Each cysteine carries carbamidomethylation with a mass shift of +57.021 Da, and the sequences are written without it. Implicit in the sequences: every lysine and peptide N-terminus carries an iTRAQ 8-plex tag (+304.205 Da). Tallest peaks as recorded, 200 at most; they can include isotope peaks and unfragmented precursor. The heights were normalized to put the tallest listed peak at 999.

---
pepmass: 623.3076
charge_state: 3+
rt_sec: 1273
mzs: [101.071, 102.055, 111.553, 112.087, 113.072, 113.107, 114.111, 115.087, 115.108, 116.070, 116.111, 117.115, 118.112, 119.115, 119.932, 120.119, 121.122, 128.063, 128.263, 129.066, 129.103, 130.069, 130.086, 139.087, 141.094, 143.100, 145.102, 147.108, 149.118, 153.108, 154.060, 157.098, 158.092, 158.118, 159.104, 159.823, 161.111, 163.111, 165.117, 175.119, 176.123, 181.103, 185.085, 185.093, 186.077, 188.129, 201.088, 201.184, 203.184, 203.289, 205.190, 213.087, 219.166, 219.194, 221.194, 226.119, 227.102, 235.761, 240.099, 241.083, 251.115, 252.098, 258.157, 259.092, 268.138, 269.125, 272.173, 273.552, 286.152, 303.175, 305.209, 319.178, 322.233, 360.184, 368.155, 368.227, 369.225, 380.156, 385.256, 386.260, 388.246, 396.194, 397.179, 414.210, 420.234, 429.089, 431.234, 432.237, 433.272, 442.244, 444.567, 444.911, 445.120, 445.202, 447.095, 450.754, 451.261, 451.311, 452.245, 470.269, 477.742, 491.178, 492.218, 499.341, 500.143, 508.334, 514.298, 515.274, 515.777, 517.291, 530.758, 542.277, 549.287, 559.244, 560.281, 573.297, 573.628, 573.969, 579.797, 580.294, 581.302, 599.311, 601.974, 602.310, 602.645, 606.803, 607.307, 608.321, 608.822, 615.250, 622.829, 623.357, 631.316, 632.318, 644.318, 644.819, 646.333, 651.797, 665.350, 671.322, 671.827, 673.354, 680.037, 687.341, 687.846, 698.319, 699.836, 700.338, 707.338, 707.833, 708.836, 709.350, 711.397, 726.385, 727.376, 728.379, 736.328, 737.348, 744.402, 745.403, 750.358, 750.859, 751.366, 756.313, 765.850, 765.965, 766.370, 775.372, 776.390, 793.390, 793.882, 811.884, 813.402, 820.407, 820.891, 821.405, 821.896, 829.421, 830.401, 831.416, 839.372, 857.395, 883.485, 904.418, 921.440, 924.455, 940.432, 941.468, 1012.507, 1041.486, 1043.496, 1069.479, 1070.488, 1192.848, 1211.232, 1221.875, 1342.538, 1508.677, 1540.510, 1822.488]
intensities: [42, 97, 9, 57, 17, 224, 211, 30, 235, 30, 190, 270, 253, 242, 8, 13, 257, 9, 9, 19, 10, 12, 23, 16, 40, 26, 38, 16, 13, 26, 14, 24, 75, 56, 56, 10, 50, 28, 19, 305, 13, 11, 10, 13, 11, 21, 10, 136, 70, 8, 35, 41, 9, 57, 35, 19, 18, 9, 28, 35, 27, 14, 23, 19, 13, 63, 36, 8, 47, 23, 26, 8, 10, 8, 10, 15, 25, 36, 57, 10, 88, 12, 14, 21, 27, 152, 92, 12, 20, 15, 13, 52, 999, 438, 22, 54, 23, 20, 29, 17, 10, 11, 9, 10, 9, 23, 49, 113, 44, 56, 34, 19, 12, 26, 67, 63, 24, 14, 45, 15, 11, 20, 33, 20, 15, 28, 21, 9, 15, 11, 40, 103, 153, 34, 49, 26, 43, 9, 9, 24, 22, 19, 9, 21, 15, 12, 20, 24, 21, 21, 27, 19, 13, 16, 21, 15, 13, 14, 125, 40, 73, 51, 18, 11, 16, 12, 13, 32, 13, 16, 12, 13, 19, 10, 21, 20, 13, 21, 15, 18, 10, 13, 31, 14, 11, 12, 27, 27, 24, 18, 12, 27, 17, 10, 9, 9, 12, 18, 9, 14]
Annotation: 175.119: y1, 303.175: y2, 431.234: y3, 560.281: y4, 631.316: y5, 744.402: y6, 450.754: y7(2+), 515.274: y8(2+), 579.797: y9(2+), 644.318: y10(2+), 708.836: y11(2+), 452.245: b1, 839.372: b4, 158.092: y1-NH3, 286.152: y2-NH3, 414.210: y3-NH3, 542.277: y4-H2O, 726.385: y6-H2O, 727.376: y6-NH3, 883.485: y7-NH3, 442.244: y7-NH3(2+), 1012.507: y8-NH3, 699.836: y11-H2O(2+), 517.291: b2-CH4SO, 646.333: b3-CH4SO, 775.372: b4-CH4SO, 904.418: b5-CH4SO, 601.974: precursor-CH4SO(3+), 470.269: ERLA internal, 101.071: Imm-Q, 102.055: Imm-E, 112.087: Imm-R-NH3, 305.209: tag ion, 113.107: reporter, 114.111: reporter, 115.108: reporter, 116.111: reporter, 117.115: reporter, 118.112: reporter, 119.115: reporter, 120.119: reporter, 121.122: reporter, 176.123: y1+i, 432.237: y3+i, 451.261: y7(2+)+i, 515.777: y8(2+)+i, 580.294: y9(2+)+i, 602.310: precursor-CH4SO(3+)+i, 602.645: precursor-CH4SO(3+)+2i, 632.318: y5+i, 644.819: y10(2+)+i, 700.338: y11-H2O(2+)+i, 709.350: y11(2+)+i, 728.379: y6-NH3+i, 745.403: y6+i
Ranked matches:
1. M[+15.9949]EEEERLAEQQR (0.99)
Modifications: oxidation on M1
Matched intensity: 45%
Bond coverage: 11 of 11
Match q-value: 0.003
From protein: Plectin (Plec, P30427)
Location: 1484-1495
Order not fixed by the main ion series: none

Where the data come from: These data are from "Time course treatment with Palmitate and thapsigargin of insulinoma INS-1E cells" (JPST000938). Sample: Rattus rattus. Sample conditions: material: INS-1E insulinoma cells; strain: INS-1E. The protease used was trypsin. Fragmentation was carried out by HCD, with LTQ Orbitrap Velos as the instrument.